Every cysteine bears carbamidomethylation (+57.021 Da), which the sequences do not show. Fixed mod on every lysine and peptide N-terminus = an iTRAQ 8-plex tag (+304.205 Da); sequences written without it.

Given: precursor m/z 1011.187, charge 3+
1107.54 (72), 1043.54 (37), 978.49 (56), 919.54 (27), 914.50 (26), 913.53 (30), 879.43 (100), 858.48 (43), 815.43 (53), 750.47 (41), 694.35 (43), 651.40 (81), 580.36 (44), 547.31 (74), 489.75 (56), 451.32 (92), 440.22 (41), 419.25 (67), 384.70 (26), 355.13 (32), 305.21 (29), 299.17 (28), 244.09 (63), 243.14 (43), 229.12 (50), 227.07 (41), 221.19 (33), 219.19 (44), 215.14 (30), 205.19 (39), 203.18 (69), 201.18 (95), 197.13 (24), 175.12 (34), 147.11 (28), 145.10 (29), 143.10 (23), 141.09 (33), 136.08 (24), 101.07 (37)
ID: NQM[Oxidation]GQVEIEDQVEGLQYVAEK
Probability correct: 99%
Competing matches: none
Mods: oxidation on M3
Formula: C116[13C]14H211N33[15N]2O45S
Matched intensity: 51%
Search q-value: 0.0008
Measured neutral mass: 3030.539 Da
Fragment ions: imm Q (101.07), imm Y (136.08), internal GLQ (299.17), intact tag (305.21), b1 (419.25), y1 (451.32), b2 (547.31), y2 (580.36), y3 (651.40), b3 (694.35), y4 (750.47), b5-CH4SO (815.43), b5 (879.43), y5 (913.53), b6-CH4SO (914.50), b6 (978.49), b7-CH4SO (1043.54), b7 (1107.54)

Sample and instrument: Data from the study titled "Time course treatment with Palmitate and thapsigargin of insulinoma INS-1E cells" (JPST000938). Organism of origin: Rattus rattus. Sample details: material: INS-1E insulinoma cells; strain: INS-1E. Proteolytic enzyme: trypsin. Peptides were fragmented with HCD and the spectra were recorded on LTQ Orbitrap Velos.